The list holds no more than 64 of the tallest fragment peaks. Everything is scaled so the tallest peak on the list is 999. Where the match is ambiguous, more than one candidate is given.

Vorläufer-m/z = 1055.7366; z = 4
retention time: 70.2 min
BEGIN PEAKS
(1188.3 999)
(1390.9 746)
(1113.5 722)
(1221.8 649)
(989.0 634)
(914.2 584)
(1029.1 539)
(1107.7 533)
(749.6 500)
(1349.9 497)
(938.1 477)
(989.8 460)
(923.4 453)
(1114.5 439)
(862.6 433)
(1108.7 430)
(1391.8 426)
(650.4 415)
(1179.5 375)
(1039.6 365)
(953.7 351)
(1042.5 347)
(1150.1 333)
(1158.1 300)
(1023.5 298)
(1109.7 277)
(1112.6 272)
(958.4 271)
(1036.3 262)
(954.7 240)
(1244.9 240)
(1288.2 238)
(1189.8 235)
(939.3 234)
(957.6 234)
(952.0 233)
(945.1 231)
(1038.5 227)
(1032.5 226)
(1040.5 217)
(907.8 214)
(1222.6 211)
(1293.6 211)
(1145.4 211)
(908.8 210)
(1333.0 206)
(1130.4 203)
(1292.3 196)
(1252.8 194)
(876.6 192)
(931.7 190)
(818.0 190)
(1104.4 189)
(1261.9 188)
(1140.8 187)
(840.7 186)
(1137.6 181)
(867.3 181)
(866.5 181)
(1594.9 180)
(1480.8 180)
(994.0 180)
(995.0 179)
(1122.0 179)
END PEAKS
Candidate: no peptide assigned
Observed mass: 4218.917 Da

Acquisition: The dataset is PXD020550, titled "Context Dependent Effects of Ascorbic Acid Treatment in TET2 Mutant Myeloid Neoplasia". Source species: Homo sapiens. Cleavage enzyme: trypsin. For these measurements the instrument was LTQ Orbitrap Elite and fragmentation was done by CID. Expect fragment mass errors of up to 0.5 m/z.